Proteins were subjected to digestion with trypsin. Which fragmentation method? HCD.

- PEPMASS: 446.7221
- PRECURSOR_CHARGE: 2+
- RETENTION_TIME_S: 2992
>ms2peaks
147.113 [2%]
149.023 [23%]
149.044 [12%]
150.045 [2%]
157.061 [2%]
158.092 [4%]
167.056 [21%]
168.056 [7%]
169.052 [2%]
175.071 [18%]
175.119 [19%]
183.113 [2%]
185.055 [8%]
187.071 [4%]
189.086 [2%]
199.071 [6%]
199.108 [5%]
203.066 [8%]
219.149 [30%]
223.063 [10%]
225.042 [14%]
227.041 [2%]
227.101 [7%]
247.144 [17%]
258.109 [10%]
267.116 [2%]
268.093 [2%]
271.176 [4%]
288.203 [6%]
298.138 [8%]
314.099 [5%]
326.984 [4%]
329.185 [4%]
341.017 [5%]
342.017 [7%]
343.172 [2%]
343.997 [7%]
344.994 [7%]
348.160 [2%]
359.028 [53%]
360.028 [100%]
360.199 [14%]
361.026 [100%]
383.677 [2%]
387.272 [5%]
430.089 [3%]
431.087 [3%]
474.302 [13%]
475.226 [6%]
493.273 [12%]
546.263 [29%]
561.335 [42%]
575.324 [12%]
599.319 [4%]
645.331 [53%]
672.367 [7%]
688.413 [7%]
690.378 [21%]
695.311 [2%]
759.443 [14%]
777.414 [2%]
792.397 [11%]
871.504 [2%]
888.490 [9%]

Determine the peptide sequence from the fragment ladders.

From precursor m/z 446.7221 and charge 2+, the neutral mass comes to 891.430 Da.

From the C-terminus, the y series, with water plus one proton (19.018) as its origin:
y1 175.119: +156.101 = R
y2 288.203: +113.084 = L/I
y3 387.272: +99.069 = V
y4 474.302: +87.030 = S
y5 561.335: +87.033 = S
y6 690.378: +129.043 = E
y7 777.414: +87.036 = S
MH+ exceeds the last y ion by 115.02, corresponding to D

For the matched peptide, DSESSVLR, the calculated mass is 891.430 Da. The mass differences alone cannot distinguish L from I.

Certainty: near certain
Peaks accounted for: 158.092 y1-NH3, 175.071 a2, 175.119 y1, 185.055 b2-H2O, 203.066 b2, 271.176 y2-NH3, 288.203 y2, 314.099 b3-H2O, 387.272 y3, 474.302 y4, 561.335 y5, 672.367 y6-H2O, 690.378 y6, 777.414 y7
Looks chimeric with: VFVADNAR/2 at m/z 446.24, with 247.144 b2, 360.199 y3, 475.226 y4, 546.263 y5, 645.331 y6, 792.397 y7